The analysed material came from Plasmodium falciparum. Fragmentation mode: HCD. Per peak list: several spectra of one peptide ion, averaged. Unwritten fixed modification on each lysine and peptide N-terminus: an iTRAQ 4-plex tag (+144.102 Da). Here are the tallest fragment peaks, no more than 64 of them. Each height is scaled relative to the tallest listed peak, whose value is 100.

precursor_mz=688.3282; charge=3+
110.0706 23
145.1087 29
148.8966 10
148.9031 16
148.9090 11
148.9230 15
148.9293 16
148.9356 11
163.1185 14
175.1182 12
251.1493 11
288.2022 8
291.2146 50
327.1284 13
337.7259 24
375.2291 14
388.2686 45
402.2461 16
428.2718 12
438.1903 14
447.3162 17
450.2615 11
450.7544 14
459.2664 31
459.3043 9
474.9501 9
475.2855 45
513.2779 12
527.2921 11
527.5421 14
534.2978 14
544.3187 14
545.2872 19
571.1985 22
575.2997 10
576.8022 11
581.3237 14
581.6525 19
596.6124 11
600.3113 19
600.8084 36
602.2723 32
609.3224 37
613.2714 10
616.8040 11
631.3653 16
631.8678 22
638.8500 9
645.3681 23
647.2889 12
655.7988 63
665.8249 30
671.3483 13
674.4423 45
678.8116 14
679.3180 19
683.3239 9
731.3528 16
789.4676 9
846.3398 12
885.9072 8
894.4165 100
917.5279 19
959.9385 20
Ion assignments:
* 175.1182 = y1 +R
* 447.3162 = y2 +K
* 674.4423 = y4 +NI
* 337.7259 = y4^2
* 789.4676 = y5 +D
* 917.5279 = y6 +Q
* 459.2664 = y6^2
* 545.2872 = y8^2 +GD
* 609.3224 = y9^2 +Q
* 731.3528 = y11^2 +ED
* 894.4165 = y14^2 +PND
* 596.6124 = y14^3
* 602.2723 = b4
* 846.3398 = b6 +ED
* 450.2615 = y6-18^2
* 450.7544 = y6-17^2
* 600.3113 = y9-18^2
* 600.8084 = y9-17^2
* 885.9072 = y14-17^2
* 327.1284 = internal PND
* 571.1985 = internal PNDED
* 145.1087 = cleaved tag
Matches:
1. MPNDEDQGDQDNIKR, 99%
Modified residues: only the fixed ones
Formula: C77[13C]6H135N25[15N]2O32S
Matched intensity: 42%
Bond coverage: 9 of 14
Order not fixed by the main ion series: P2-D4, E5-D6, G8-D9, N12-I13